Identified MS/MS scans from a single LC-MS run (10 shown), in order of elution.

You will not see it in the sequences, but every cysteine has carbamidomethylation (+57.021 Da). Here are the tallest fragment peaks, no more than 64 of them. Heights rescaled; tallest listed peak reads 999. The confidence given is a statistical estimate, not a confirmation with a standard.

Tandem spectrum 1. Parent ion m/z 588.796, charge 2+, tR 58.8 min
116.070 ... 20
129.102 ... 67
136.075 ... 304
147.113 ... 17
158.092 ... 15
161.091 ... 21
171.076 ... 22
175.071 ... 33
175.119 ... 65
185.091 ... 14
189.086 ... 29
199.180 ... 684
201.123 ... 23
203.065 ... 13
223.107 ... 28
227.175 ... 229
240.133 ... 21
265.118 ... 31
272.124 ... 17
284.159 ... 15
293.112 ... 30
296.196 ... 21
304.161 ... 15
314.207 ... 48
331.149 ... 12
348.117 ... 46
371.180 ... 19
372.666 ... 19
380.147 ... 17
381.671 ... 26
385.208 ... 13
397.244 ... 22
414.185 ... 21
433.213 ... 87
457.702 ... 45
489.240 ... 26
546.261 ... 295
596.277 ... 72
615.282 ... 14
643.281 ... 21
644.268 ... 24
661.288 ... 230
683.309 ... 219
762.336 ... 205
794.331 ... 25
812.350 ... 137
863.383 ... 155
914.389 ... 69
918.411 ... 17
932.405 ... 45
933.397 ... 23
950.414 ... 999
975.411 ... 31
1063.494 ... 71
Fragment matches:
mz,ion
158.092,y1-NH3
161.091,int ST-CO
171.076,int ST-H2O
175.119,y1
189.086,int ST
199.180,a2
201.123,int IS
227.175,b2
265.118,y5-NH3(2+)
296.196,b3-H2O
304.161,y2
314.207,b3
331.149,y6(2+)
372.666,y7-H2O(2+)
381.671,y7(2+)
397.244,b4-H2O
489.240,y4
546.261,y5
643.281,y6-H2O
644.268,y6-NH3
661.288,y6
762.336,y7
863.383,y8
932.405,y9-H2O
933.397,y9-NH3
950.414,y9
1063.494,y10
Rank 1: IISTTN(deam)GGQER [99%]
Mods: deamidation on N6; Cleavages seen: 9 of 10; From protein: Amine oxidase [flavin-containing] B (MAOB, P27338); Taxon: Homo sapiens; Order not fixed by the main ion series: G8-Q9

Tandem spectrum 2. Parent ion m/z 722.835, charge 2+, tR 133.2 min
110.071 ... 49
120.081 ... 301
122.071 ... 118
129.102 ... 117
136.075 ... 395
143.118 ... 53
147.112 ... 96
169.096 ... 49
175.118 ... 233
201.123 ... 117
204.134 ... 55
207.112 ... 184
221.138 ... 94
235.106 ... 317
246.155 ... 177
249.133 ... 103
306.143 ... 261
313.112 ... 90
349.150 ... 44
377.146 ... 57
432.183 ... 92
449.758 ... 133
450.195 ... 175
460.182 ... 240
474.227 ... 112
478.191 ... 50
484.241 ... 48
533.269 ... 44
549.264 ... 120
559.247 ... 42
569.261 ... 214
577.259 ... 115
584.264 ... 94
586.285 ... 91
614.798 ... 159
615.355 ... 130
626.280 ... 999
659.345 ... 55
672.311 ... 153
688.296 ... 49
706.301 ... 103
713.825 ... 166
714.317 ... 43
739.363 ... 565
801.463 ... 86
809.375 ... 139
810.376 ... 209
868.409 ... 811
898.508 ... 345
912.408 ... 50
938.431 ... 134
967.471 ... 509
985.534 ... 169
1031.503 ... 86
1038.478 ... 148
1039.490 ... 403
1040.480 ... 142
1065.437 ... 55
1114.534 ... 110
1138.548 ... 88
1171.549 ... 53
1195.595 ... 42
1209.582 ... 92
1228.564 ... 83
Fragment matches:
mz,ion
110.071,immonium H
120.081,immonium F
175.118,y1
313.112,b4-H2O
377.146,int N(deam)GGF
450.195,a5
460.182,b5-H2O
478.191,b5
484.241,y8(2+)
549.264,y9-NH3(2+)
559.247,b6-H2O
569.261,y4
577.259,b6
586.285,y10(2+)
614.798,y11(2+)
626.280,y5
672.311,y12(2+)
688.296,b7-H2O
706.301,b7
713.825,p-H2O(2+)
714.317,p-NH3(2+)
739.363,y6
868.409,y7
967.471,y8
1114.534,y9
Rank 1: TN(deam)GGFVELGPCHR [99%]
Mods: deamidation on N2; Cleavages seen: 10 of 12; From protein: N-acetylgalactosaminyltransferase 7 (GALNT7, Q86SF2); Taxon: Homo sapiens; Order not fixed by the main ion series: P10-H12

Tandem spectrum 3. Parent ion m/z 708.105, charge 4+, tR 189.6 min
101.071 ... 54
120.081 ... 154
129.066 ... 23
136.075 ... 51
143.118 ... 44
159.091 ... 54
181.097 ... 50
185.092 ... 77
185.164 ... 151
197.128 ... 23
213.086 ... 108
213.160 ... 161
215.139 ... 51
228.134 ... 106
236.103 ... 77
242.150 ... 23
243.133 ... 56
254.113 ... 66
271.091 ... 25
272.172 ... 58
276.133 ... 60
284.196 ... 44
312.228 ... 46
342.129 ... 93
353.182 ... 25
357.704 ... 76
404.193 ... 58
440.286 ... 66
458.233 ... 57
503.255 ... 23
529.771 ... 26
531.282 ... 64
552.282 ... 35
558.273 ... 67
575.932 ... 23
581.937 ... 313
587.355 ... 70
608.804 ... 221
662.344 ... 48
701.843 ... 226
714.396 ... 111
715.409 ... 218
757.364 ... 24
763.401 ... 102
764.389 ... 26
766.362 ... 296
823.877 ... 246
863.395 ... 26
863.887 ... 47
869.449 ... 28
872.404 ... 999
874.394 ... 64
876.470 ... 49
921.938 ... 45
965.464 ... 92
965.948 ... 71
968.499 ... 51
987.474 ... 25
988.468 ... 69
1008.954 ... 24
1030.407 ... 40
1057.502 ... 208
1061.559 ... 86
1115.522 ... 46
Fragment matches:
mz,ion
101.071,immonium Q
120.081,immonium F
159.091,immonium W
185.092,int PS
185.164,a2
197.128,int VP
213.086,int PD
213.160,b2
228.134,int VQ
272.172,y2
276.133,int QF
312.228,b3
342.129,int PDE
357.704,y6(2+)
404.193,int QFQ
440.286,b4
529.771,y9(2+)
581.937,y15(3+)
587.355,b5
608.804,y11(2+)
701.843,y12(2+)
714.396,y6
715.409,b6
757.364,y13-H2O(2+)
766.362,y13(2+)
823.877,y14(2+)
863.395,y15-H2O(2+)
863.887,y15-NH3(2+)
872.404,y15(2+)
921.938,y16(2+)
965.464,y17(2+)
1057.502,y19(2+)
Rank 1: VIVQFQPSSVPDEWGTTQDGQTRPR as its M+1 isotope [90%]
Mods: none; Cleavages seen: 15 of 24; From protein: SEC23-interacting protein (SEC23IP, Q9Y6Y8); Taxon: Homo sapiens; Order not fixed by the main ion series: V1-I2, P7-S8, G15-T16, T17-D19, G20-R23, P24-R25

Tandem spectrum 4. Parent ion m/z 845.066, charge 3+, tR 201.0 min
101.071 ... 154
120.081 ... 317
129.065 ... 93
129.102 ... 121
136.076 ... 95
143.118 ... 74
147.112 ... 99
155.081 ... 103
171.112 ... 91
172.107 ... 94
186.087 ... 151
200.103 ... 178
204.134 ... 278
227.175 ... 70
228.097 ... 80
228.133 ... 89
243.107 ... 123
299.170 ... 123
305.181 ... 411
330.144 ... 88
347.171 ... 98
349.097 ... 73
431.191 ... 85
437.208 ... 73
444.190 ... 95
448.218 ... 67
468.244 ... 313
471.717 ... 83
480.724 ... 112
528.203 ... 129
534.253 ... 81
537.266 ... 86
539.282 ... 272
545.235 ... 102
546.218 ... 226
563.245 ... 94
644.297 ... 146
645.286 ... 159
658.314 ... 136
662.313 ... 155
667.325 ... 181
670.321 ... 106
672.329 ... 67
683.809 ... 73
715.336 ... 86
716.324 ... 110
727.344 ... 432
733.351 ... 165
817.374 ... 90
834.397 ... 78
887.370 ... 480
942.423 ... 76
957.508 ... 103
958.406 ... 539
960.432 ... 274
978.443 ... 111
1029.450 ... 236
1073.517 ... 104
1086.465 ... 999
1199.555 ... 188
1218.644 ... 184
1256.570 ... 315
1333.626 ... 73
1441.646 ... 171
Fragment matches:
mz,ion
101.071,a1
120.081,immonium F
129.065,int GA
129.102,y1-H2O
136.076,immonium Y
143.118,int VA-CO
147.112,y1
171.112,int VA
172.107,a2
186.087,int GQ
200.103,b2
204.134,y2
228.133,int GLG
243.107,int GQG
299.170,int LGQ
305.181,y3
330.144,b3-NH3
347.171,b3
349.097,int CGM
431.191,b4-NH3
444.190,y8(2+)
448.218,b4
468.244,y4
539.282,y5
545.235,b5-H2O
546.218,b5-NH3
563.245,b5
644.297,b6-H2O
645.286,b6-NH3
662.313,b6
670.321,y6
683.809,y14-H2O(2+)
715.336,b7-H2O
716.324,b7-NH3
727.344,y7
733.351,b7
817.374,b8-NH3
834.397,b8
887.370,y8
958.406,y9
960.432,b10-H2O
978.443,b10
1029.450,y10
1073.517,b11-H2O
1086.465,y11
1199.555,y12
1256.570,y13
1333.626,b14
1441.646,y15
Rank 1: QAFTDVATGSLGQGLGAACGMAYTGK as its M+1 isotope [90%]
Mods: only the fixed ones; Cleavages seen: 22 of 25; From protein: Transketolase (TKT, P29401); Taxon: Homo sapiens; Order not fixed by the main ion series: Q1-A2, G9-S10, G12-Q13

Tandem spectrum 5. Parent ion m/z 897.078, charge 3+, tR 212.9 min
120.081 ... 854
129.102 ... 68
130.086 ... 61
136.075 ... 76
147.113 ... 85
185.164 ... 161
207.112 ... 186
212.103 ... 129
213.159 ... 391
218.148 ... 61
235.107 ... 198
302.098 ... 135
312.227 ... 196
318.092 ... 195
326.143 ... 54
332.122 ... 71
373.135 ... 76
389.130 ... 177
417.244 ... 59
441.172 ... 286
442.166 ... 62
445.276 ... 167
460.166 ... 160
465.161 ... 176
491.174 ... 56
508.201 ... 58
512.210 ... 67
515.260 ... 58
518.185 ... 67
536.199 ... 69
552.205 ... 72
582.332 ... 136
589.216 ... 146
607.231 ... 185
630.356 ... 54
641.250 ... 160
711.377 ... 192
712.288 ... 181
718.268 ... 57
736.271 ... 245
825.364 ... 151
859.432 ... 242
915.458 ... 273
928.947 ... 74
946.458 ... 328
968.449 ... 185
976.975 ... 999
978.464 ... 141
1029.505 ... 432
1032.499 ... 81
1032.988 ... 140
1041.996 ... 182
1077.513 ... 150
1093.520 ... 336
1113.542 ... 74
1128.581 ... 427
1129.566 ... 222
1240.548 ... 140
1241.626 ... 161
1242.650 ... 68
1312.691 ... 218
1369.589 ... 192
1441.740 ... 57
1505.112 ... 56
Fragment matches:
mz,ion
120.081,immonium F
129.102,y1-H2O
130.086,y1-NH3
147.113,y1
185.164,int LV-CO
207.112,a2
212.103,int PN
213.159,int LV
218.148,y2
235.107,b2
302.098,int DDA
318.092,int SDD
326.143,int PNN
332.122,b3-H2O
373.135,int DDAA
389.130,int SDDA
441.172,int PNND
445.276,y5
465.161,b4
508.201,a5
512.210,int PNNDA
515.260,y10(2+)
518.185,b5-H2O
536.199,b5
582.332,y6
589.216,b6-H2O
607.231,b6
641.250,int PNNDAE
711.377,y7
718.268,b7-H2O
736.271,b7
915.458,y9
968.449,y19-NH3(2+)
976.975,y19(2+)
1029.505,y10
1032.499,y20-H2O(2+)
1032.988,y20-NH3(2+)
1128.581,y11
1312.691,y13
1441.740,y14
Rank 1: FSDDAAEPNNDAEALVNGFEHGGLAK as its M+1 isotope [85%]; alternatively another sequence or form [15%]
Mods: none; Cleavages seen: 15 of 25; From protein: Protein bicaudal D homolog 2 (BICD2, Q8TD16); Taxon: Homo sapiens; Order not fixed by the main ion series: F1-S2, P8-A12, A14-L15, G18-F19, G22-L24

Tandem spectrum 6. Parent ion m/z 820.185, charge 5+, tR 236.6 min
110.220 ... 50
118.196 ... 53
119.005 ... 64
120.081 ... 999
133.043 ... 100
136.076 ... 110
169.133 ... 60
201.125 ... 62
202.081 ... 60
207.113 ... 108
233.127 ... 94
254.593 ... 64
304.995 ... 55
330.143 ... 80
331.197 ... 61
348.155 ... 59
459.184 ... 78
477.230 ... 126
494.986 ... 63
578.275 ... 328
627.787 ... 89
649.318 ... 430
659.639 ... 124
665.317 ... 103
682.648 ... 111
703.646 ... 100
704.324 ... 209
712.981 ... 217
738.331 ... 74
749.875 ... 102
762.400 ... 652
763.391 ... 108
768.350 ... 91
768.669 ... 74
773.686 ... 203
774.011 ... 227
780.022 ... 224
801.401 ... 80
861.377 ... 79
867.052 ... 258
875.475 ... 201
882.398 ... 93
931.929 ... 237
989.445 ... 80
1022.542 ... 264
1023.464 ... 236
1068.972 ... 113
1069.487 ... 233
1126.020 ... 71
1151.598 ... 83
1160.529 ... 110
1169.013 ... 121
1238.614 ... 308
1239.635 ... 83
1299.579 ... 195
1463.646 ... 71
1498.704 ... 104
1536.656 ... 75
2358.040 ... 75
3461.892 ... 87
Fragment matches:
mz,ion
120.081,immonium F
133.043,immonium C(cam)
136.076,immonium Y
201.125,int LS
202.081,b2
330.143,int PYS-H2O
348.155,int PYS
477.230,y5
578.275,y6
627.787,b12(2+)
649.318,y7
659.639,b19(3+)
712.981,b20(3+)
749.875,y14(2+)
762.400,y8
875.475,y9
882.398,b17(2+)
931.929,b18(2+)
1022.542,y10
1023.464,b10-NH3
1068.972,b20(2+)
1151.598,y11
1160.529,b22-NH3(2+)
1169.013,b22(2+)
1238.614,y12
1299.579,b24(2+)
Rank 1: SNNTSKPSHSVDAHTAEVNCLSFNPYSEFILATGSADK as its M+1 isotope [85%]; alternatively another sequence or form [15%]
Mods: only the fixed ones; Cleavages seen: 16 of 37; From protein: Histone-binding protein RBBP4 (RBBP4, Q09028); Taxon: Homo sapiens; Order not fixed by the main ion series: S1-N2, N3-D12, A13-E17, L21-S22, F23-N24, P25-Y26, G34-K38

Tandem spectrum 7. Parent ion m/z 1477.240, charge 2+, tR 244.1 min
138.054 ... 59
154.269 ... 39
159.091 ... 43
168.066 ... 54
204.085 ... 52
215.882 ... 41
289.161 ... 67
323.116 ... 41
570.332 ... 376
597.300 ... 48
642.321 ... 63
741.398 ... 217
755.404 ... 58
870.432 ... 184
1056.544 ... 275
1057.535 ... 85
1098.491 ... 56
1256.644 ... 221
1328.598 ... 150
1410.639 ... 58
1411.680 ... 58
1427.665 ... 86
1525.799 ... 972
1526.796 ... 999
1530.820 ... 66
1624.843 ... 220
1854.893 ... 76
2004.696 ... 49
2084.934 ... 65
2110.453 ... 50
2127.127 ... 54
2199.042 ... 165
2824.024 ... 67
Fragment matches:
mz,ion
159.091,immonium W
289.161,y2
570.332,y5
642.321,b5
741.398,y7
755.404,b6
870.432,y8
1056.544,y10
1256.644,y12
1328.598,b11
1410.639,b12-NH3
1411.680,y26-NH3(2+)
1427.665,b12
1525.799,y15
1526.796,y15 isotope
1624.843,y16
Rank 1: LDLWNLNNDTEVPTASISVEGNPALNR as its M+1 isotope [90%]
Mods: none; Cleavages seen: 10 of 26; From protein: Cytoplasmic dynein 1 intermediate chain 2 (DYNC1I2, Q13409); Taxon: Homo sapiens; Order not fixed by the main ion series: L1-N5, N7-E11, P13-A15, S16-I17, S18-V19, G21-N22, P23-L25, N26-R27

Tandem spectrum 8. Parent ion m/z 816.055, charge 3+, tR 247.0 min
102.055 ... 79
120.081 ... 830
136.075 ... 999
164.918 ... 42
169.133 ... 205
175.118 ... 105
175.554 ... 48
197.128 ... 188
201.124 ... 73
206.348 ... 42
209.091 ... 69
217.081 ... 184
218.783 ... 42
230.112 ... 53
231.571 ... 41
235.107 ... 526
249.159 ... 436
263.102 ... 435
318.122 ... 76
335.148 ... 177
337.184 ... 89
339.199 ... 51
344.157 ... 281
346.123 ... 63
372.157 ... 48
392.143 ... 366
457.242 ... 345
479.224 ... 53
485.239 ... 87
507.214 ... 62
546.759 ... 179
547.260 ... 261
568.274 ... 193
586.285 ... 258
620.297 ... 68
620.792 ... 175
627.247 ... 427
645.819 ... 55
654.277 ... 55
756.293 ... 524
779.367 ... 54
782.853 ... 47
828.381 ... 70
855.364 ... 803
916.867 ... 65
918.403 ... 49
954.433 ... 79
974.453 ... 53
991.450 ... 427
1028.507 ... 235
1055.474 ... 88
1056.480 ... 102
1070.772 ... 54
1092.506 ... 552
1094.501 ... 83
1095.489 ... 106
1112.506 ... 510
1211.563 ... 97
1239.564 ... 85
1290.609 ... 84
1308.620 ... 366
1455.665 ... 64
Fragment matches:
mz,ion
102.055,immonium E
120.081,immonium F
136.075,immonium Y
169.133,int PV-CO
175.118,y1
197.128,int PV
201.124,int TV
209.091,b2
230.112,int TQ
318.122,y2-NH3
335.148,y2
344.157,a3
372.157,b3
457.242,a4
485.239,b4
507.214,int TQNY
568.274,b5-H2O
586.285,b5
627.247,y4
645.819,y11-H2O(2+)
756.293,y5
828.381,b7
855.364,y6
954.433,y7
991.450,b8
1055.474,y8
1056.480,y8 isotope
1094.501,y9-H2O
1095.489,y9-NH3
1112.506,y9
1211.563,y10
1290.609,y11-H2O
1308.620,y11
1455.665,y12
Rank 1: (pyro)-QPYITQNYFPVGTVVEYECR [99%]
Mods: cyclisation to pyroglutamate on the N-terminus; Cleavages seen: 16 of 19; From protein: Complement decay-accelerating factor (CD55, P08174); Taxon: Homo sapiens; Order not fixed by the main ion series: Q1-P2, Q6-N7, Y17-E18

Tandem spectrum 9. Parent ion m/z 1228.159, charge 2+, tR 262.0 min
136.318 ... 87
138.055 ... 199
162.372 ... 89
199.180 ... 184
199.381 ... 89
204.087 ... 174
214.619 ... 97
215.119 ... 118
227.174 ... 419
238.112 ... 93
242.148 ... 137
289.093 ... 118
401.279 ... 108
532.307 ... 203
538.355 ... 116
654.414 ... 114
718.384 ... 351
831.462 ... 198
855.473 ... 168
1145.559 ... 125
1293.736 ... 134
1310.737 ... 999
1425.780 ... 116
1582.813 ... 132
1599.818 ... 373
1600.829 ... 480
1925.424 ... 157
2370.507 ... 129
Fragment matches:
mz,ion
199.180,a2
227.174,b2
242.148,int LQ
289.093,int QC
532.307,y5
718.384,y6
831.462,y7
855.473,b7
1310.737,y12
1425.780,y13
1582.813,y15-NH3
1599.818,y15
1600.829,y15 isotope
Rank 1: LLLQCQVSSDPPATIIWTLNGK as its M+1 isotope [90%]
Mods: only the fixed ones; Cleavages seen: 7 of 21; From protein: Myosin light chain kinase, smooth muscle (MYLK, Q15746); Taxon: Homo sapiens; Order not fixed by the main ion series: L3-V7, P11-I15, T18-K22

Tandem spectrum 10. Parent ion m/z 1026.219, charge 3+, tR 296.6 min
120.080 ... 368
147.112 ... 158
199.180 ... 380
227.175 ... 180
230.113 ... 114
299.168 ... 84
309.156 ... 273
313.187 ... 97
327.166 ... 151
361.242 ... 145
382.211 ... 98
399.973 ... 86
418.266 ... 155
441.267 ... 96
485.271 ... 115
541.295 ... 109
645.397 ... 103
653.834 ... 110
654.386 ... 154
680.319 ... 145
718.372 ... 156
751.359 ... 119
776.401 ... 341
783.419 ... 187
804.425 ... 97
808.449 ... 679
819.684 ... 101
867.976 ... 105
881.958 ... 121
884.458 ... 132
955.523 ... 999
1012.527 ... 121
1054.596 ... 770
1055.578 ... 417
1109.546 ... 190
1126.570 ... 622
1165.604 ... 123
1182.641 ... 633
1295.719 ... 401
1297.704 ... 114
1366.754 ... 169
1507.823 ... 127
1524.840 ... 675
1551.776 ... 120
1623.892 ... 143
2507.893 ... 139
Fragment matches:
mz,ion
120.080,immonium F
147.112,y1
199.180,a2
227.175,b2
230.113,int TQ
299.168,int QGL
309.156,int PTQ-H2O
313.187,int ALQ
327.166,int PTQ
361.242,y3
418.266,y4
541.295,b5
645.397,y6
654.386,b6
783.419,b7
808.449,y7
867.976,y16-NH3(2+)
884.458,b8
955.523,y8
1012.527,b9
1054.596,y9
1109.546,b10-NH3
1126.570,b10
1165.604,y10-NH3
1182.641,y10
1295.719,y11
1366.754,y12
1507.823,y14-NH3
1524.840,y14
1551.776,b14
1623.892,y15
Rank 1: LLEQGLETQNPTQVGTALQVFYNLGTLK as its M+1 isotope [90%]
Mods: none; Cleavages seen: 19 of 27; From protein: Conserved oligomeric Golgi complex subunit 5 (COG5, Q9UP83); Taxon: Homo sapiens; Order not fixed by the main ion series: E3-G5, P11-Q13, G15-T16, N23-L24, T26-L27

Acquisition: The sample was obtained from Homo sapiens. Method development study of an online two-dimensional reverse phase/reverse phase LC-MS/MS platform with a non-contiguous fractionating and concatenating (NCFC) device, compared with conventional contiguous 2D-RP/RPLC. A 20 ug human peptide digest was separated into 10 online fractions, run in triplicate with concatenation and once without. The peptides result from digestion with trypsin. MS/MS fragmentation: HCD.